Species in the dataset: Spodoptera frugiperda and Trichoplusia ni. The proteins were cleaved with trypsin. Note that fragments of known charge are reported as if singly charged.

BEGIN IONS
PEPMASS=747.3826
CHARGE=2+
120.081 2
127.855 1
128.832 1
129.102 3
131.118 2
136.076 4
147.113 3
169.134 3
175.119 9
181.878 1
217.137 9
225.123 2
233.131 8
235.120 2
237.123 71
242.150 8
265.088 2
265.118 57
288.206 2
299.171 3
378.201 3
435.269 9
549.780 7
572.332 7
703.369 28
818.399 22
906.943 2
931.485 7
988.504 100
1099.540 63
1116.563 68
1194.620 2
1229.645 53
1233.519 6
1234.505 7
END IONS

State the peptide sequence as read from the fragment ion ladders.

For the precursor at m/z 747.3826 in charge state 2+, the neutral mass is 1492.751 Da.

Here is the y series, read from the C-terminus and starting from water plus a proton (19.018):
y1 175.119: +156.101 = R
y2 288.206: +113.087 = L/I
y3 435.269: +147.063 = F
y4 572.332: +137.063 = H
y5 703.369: +131.037 = M
y6 818.399: +115.030 = D
y7 931.485: +113.086 = L/I
y8 988.504: +57.019 = G
y9 1116.563: +128.059 = Q
y10 1229.645: +113.082 = L/I
Intact peptide (MH+) less the final y ion: 264.11 = tentatively T + Y, order unknown

b series | from N-terminus | start H+ (1.007):
b2 265.118: +264.111 = tentatively T + Y, order unknown
b3 378.201: +113.083 = L/I

The steps fix [264.111]LQGLDMHFLR, where a mass stands for residues that they leave open. I and L are not distinguished.

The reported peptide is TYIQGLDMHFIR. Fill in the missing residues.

264.111 = TY (calculated 264.111)
Calculated mass 1492.750 Da; observed 1492.751 Da.

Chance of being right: 99%
Fragment matches: y1 (175.119), y2 (288.206), y3 (435.269), y4 (572.332), y5 (703.369), y6 (818.399), y7 (931.485), y8 (988.504), y9 (1116.563), y10 (1229.645), b2 (265.118), b3 (378.201), y9-NH3 (1099.540), y9-H2O(2+) (549.780), a2 (237.123), internal IQ (242.150), internal IQG (299.171), imm F (120.081), imm Y (136.076)